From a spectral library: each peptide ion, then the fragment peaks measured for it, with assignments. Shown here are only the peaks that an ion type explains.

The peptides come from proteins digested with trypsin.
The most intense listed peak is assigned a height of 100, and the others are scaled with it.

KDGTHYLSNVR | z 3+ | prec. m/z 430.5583
moz: 110.072 RelativeIntensity: 85 label: immonium H
moz: 136.075 RelativeIntensity: 100 label: immonium Y
moz: 175.119 RelativeIntensity: 27 label: y1
moz: 226.116 RelativeIntensity: 11 label: b2-H2O
moz: 261.620 RelativeIntensity: 10 label: b5-NH3++
moz: 475.263 RelativeIntensity: 61 label: y4
moz: 522.237 RelativeIntensity: 15 label: b5-NH3
moz: 539.262 RelativeIntensity: 20 label: b5
moz: 588.348 RelativeIntensity: 83 label: y5
moz: 751.410 RelativeIntensity: 86 label: y6
moz: 888.472 RelativeIntensity: 32 label: y7
moz: 1046.544 RelativeIntensity: 28 label: y9
moz: 1143.558 RelativeIntensity: 17 label: y10-H2O
moz: 1161.567 RelativeIntensity: 56 label: y10
Estimated confidence: near certain

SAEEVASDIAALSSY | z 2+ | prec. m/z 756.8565
moz: 131.081 RelativeIntensity: 24 label: a2
moz: 136.075 RelativeIntensity: 40 label: immonium Y
moz: 159.076 RelativeIntensity: 41 label: b2
moz: 175.071 RelativeIntensity: 42 label: int(SS)
moz: 182.081 RelativeIntensity: 100 label: y1
moz: 251.102 RelativeIntensity: 19 label: y2-H2O
moz: 259.093 RelativeIntensity: 25 label: int(EE)
moz: 269.114 RelativeIntensity: 86 label: y2
moz: 288.119 RelativeIntensity: 31 label: b3
moz: 356.145 RelativeIntensity: 29 label: y3
moz: 387.191 RelativeIntensity: 15 label: int(EVAS)
moz: 399.150 RelativeIntensity: 11 label: b4-H2O
moz: 417.161 RelativeIntensity: 55 label: b4
moz: 498.220 RelativeIntensity: 17 label: b5-H2O
moz: 516.230 RelativeIntensity: 27 label: b5
moz: 569.256 RelativeIntensity: 14 label: b6-H2O
moz: 587.268 RelativeIntensity: 24 label: b6
moz: 674.302 RelativeIntensity: 15 label: b7
moz: 789.323 RelativeIntensity: 31 label: b8
moz: 884.400 RelativeIntensity: 12 label: b9-H2O
moz: 902.409 RelativeIntensity: 40 label: b9
moz: 955.443 RelativeIntensity: 13 label: b10-H2O
moz: 973.450 RelativeIntensity: 54 label: b10
moz: 1044.489 RelativeIntensity: 24 label: b11
Estimated confidence: near certain